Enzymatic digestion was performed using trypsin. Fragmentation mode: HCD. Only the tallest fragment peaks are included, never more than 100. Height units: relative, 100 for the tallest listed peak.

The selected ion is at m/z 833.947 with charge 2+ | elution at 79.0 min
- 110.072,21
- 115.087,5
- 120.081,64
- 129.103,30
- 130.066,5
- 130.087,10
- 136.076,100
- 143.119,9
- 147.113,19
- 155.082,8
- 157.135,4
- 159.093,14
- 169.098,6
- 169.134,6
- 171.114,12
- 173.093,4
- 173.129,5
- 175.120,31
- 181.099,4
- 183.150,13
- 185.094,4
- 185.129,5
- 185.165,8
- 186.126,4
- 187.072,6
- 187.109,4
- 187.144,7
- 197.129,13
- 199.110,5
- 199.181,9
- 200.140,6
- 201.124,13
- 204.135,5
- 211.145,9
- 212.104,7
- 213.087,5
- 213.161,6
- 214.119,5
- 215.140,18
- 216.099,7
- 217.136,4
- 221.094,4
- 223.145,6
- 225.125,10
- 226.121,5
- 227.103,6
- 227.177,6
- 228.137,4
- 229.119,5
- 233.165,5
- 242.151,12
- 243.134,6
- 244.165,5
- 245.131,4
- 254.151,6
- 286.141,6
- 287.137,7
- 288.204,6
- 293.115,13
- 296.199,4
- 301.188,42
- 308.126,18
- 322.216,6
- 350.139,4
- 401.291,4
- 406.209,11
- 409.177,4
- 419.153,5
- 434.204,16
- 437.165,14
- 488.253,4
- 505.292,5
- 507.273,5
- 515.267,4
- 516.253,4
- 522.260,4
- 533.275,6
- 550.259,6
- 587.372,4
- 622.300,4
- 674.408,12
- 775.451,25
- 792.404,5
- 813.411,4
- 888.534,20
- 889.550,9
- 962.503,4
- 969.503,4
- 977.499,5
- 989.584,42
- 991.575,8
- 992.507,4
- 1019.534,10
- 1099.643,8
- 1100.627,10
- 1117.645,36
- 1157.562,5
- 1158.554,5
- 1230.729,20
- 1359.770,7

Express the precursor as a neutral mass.
1665.879 Da, found by subtracting 1.00728 from the m/z and multiplying the difference by 2.

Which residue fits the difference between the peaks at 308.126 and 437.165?
The residue mass of glutamate (E) is 129.043, which matches the gap of 129.039.

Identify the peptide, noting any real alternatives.
SGYELQTLTSWLLR
Estimated probability: 0.99

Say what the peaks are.
  136.076 Y immonium
  159.093 W immonium
  175.120 y1
  288.204 y2
  308.126 b3
  350.139 int(GYE)
  401.291 y3
  409.177 a4
  437.165 b4
  488.253 int(LTSW)
  522.260 a5
  550.259 b5
  587.372 y4
  674.408 y5
  775.451 y6
  888.534 y7
  989.584 y8
  1099.643 y9-H2O
  1100.627 y9-NH3
  1117.645 y9
  1230.729 y10
  1359.770 y11

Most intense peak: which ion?
m/z: 136.076 | Ion: Y immonium | Description: the immonium ion of tyrosine